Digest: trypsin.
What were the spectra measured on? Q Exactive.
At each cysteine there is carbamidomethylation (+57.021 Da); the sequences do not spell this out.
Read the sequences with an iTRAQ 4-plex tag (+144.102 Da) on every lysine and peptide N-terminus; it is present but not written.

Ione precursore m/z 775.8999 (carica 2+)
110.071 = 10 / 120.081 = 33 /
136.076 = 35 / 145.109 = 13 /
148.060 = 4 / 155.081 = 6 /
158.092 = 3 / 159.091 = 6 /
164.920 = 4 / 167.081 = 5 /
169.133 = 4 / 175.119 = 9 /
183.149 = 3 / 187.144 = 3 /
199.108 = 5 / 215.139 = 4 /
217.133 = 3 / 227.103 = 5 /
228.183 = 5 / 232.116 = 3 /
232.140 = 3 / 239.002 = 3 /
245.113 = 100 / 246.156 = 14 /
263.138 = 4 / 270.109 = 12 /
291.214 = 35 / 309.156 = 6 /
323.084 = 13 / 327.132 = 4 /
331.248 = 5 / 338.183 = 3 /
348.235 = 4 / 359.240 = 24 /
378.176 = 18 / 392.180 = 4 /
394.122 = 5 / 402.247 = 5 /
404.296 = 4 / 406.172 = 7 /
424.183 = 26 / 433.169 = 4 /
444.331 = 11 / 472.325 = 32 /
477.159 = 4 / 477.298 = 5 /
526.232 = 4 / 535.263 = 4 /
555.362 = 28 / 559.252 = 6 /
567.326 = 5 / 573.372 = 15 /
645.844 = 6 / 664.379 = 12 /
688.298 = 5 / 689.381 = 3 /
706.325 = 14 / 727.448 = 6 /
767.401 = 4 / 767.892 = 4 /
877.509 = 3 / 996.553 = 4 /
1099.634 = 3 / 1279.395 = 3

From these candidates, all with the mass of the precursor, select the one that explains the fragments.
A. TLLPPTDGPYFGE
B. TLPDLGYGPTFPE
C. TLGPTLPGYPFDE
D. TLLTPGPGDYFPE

The answer is D. Count the b and y ions that match: 4 for A, 5 for B, 4 for C and 9 for D.

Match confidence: high
Fragment annotation:
F immonium: 120.081
Y immonium: 136.076
cleaved tag: 145.109
y1+: 148.060
internal-PG: 155.081
internal-LT-CO: 187.144
internal-TP: 199.108
internal-LT: 215.139
y2-H2O+: 227.103
y2+: 245.113
b1+: 246.156
internal-PGD: 270.109
internal-PGPG: 309.156
internal-GPGD: 327.132
a2+: 331.248
b2+: 359.240
y3+: 392.180
internal-PGPGD: 424.183
internal-PGDY: 433.169
a3+: 444.331
b3+: 472.325
b4-H2O+: 555.362
b4+: 573.372
b6+: 727.448
b9+: 996.553